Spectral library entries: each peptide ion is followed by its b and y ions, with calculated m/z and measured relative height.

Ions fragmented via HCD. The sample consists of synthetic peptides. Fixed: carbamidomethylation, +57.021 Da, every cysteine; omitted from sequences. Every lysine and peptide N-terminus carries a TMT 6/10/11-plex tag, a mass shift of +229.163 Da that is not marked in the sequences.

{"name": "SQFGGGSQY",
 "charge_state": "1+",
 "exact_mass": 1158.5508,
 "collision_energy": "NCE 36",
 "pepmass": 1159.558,
 "peaks": [[310.1397,2,"y2"],[317.2022,61,"b1"],[445.2608,100,"b2"],[592.3292,44,"b3"],[649.3507,39,"b4"],[706.3721,31,"b5"],[715.3046,1,"y7"],[763.3936,33,"b6"],[850.4257,25,"b7"],[978.4843,13,"b8"]]}

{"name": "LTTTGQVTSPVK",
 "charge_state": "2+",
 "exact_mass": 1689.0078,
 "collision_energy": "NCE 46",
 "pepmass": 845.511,
 "peaks": [[343.2543,99,"b1"],[376.2757,100,"y1"],[444.3019,61,"b2"],[475.3441,12,"y2"],[545.3496,35,"b3"],[572.3969,60,"y3"],[646.3973,28,"b4"],[659.4290,26,"y4"],[703.4188,33,"b5"],[760.4766,12,"y5"],[831.4774,57,"b6"],[859.5450,3,"y6"],[930.5458,11,"b7"],[1031.5934,5,"b8"],[1044.6251,1,"y8"],[1118.6255,1,"b9"]]}

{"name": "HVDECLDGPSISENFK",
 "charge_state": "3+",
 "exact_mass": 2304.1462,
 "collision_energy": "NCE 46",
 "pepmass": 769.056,
 "peaks": [[184.1182,3,"b1(2+)"],[233.6524,1,"b2(2+)"],[291.1659,40,"b3(2+)"],[355.6872,18,"b4(2+)"],[367.2291,100,"b1"],[376.2757,49,"y1"],[435.7025,10,"b5(2+)"],[466.2975,34,"b2"],[523.3442,26,"y2"],[549.7580,1,"b7(2+)"],[581.3245,82,"b3"],[637.3871,17,"y3"],[710.3671,41,"b4"],[766.4297,6,"y4"],[853.4617,15,"y5"],[870.3977,17,"b5"],[966.5458,2,"y6"],[983.4818,3,"b6"],[1053.5778,1,"y7"],[1098.5087,8,"b7"],[1155.5302,3,"b8"]]}

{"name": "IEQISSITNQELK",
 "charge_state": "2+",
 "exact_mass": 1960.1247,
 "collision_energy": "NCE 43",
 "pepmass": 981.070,
 "peaks": [[343.2543,63,"b1"],[376.2757,67,"y1"],[472.2969,91,"b2"],[489.3598,40,"y2"],[600.3555,100,"b3"],[618.4024,16,"y3"],[713.4395,33,"b4"],[746.4610,11,"y4"],[800.4716,23,"b5"],[860.5039,13,"y5"],[887.5035,22,"b6"],[961.5516,15,"y6"],[1000.5876,8,"b7"],[1074.6356,4,"y7"],[1101.6353,4,"b8"],[1161.6677,4,"y8"],[1215.6782,6,"b9"],[1248.6997,8,"y9"],[1343.7368,3,"b10"],[1361.7838,2,"y10"],[1472.7794,3,"b11"]]}

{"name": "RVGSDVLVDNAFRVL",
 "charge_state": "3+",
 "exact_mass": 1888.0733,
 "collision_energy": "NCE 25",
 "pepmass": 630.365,
 "peaks": [[132.1019,5,"y1"],[231.1703,2,"y2"],[372.7137,100,"b5(2+)"],[387.2714,2,"y3"],[422.2479,15,"b6(2+)"],[478.7899,40,"b7(2+)"],[528.3242,38,"b8(2+)"],[534.3398,8,"y4"],[573.3375,6,"y10(2+)"],[585.8376,68,"b9(2+)"],[605.3770,11,"y5"],[642.8591,15,"b10(2+)"],[678.3777,13,"b11(2+)"],[719.4199,30,"y6"],[744.4202,3,"b5"],[834.4468,24,"y7"],[843.4886,4,"b6"],[933.5153,11,"y8"],[956.5726,4,"b7"],[1046.5994,3,"y9"],[1145.6677,18,"y10"]]}

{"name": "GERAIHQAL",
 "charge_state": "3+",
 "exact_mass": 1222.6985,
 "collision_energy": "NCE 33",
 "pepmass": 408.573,
 "peaks": [[132.1019,11,"y1"],[203.1390,5,"y2"],[286.6713,6,"b3(2+)"],[322.1899,7,"b4(2+)"],[378.7319,18,"b5(2+)"],[416.2343,2,"b2"],[447.2614,100,"b6(2+)"],[511.2906,20,"b7(2+)"],[546.8092,3,"b8(2+)"],[756.4565,3,"b5"],[893.5154,2,"b6"]]}

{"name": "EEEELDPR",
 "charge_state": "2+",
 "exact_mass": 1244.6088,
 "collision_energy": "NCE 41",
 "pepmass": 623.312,
 "peaks": [[175.1190,37,"y1"],[272.1717,100,"y2"],[359.2128,9,"b1"],[488.2554,8,"b2"],[617.2980,10,"b3"],[746.3406,16,"b4"],[859.4246,4,"b5"],[974.4516,16,"b6"]]}

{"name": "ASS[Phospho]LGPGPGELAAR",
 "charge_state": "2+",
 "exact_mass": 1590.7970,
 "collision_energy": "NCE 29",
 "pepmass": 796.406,
 "peaks": [[175.1190,81,"y1"],[246.1561,18,"y2"],[301.2073,98,"b1"],[317.1932,22,"y3"],[388.2393,56,"b2"],[430.2773,61,"y4"],[434.2378,5,"y9(2+)"],[555.2377,6,"b3"],[559.3198,4,"y5"],[616.3413,7,"y6"],[668.3218,6,"b4"],[713.3940,41,"y7"],[725.3433,56,"b5"],[770.4155,17,"y8"],[867.4683,100,"y9"],[879.4175,20,"b7"],[924.4897,95,"y10"],[1037.5739,81,"y11"],[1162.5343,11,"b10"],[1417.6926,11,"b13"]]}

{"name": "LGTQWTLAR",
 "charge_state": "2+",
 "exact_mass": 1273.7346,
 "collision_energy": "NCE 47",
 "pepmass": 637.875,
 "peaks": [[175.1190,100,"y1"],[246.1561,16,"y2"],[343.2543,35,"b1"],[359.2401,12,"y3"],[400.2757,19,"b2"],[460.2878,10,"y4"],[501.3234,34,"b3"],[629.3820,76,"b4"],[646.3671,6,"y5"],[774.4257,5,"y6"],[815.4613,18,"b5"],[875.4734,3,"y7"],[916.5090,7,"b6"],[932.4948,14,"y8"]]}

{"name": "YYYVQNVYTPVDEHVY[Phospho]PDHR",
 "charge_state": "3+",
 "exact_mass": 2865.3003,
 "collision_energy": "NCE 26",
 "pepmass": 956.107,
 "peaks": [[175.1190,14,"y1"],[312.1779,100,"y2"],[524.2576,15,"y4"],[722.3063,41,"y11(2+)"],[767.2872,16,"y5"],[772.8301,11,"y12(2+)"],[818.4286,20,"b4"],[946.4872,16,"b5"],[1000.9832,13,"b14(2+)"],[1050.5175,16,"b15(2+)"],[1060.5302,15,"b6"],[1159.5985,11,"b7"],[1172.0322,12,"b16(2+)"],[1278.0721,55,"b18(2+)"],[1322.6619,14,"b8"],[1346.6016,11,"b19(2+)"],[1423.7096,16,"b9"],[1443.6052,19,"y11"]]}

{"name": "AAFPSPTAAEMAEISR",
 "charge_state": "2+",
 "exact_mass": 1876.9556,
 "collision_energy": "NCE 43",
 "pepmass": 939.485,
 "peaks": [[175.1190,26,"y1"],[262.1510,7,"y2"],[301.2073,86,"b1"],[372.2444,100,"b2"],[375.2350,15,"y3"],[504.2776,4,"y4"],[519.3129,36,"b3"],[575.3148,6,"y5"],[616.3656,6,"b4"],[703.3976,13,"b5"],[706.3552,14,"y6"],[835.3978,3,"y7"],[901.4981,2,"b7"],[906.4349,4,"y8"],[977.4720,4,"y9"],[1043.5723,2,"b9"],[1078.5198,2,"y10"],[1172.6149,3,"b10"],[1175.5725,5,"y11"],[1262.6045,3,"y12"],[1359.6573,10,"y13"],[1506.7257,2,"y14"]]}

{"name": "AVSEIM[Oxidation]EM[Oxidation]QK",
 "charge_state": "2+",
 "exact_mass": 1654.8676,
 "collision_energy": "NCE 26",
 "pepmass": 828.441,
 "peaks": [[301.2073,84,"b1"],[376.2757,68,"y1"],[400.2757,100,"b2"],[487.3078,42,"b3"],[504.3343,39,"y2"],[616.3503,73,"b4"],[651.3697,33,"y3"],[729.4344,77,"b5"],[780.4123,36,"y4"],[876.4698,19,"b6"],[927.4477,22,"y5"],[1005.5124,31,"b7"],[1040.5317,23,"y6"],[1152.5479,19,"b8"],[1169.5743,13,"y7"],[1256.6064,44,"y8"],[1280.6064,13,"b9"],[1355.6748,19,"y9"]]}

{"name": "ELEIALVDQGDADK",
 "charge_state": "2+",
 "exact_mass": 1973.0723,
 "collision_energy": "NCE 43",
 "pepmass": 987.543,
 "peaks": [[359.2128,58,"b1"],[376.2757,62,"y1"],[472.2969,34,"b2"],[491.3027,7,"y2"],[562.3398,24,"y3"],[601.3395,100,"b3"],[677.3668,3,"y4"],[714.4235,37,"b4"],[734.3882,8,"y5"],[785.4606,41,"b5"],[862.4468,8,"y6"],[898.5447,13,"b6"],[977.4737,7,"y7"],[997.6131,3,"b7"],[1076.5421,4,"y8"],[1112.6400,6,"b8"],[1189.6262,2,"y9"],[1260.6633,3,"y10"]]}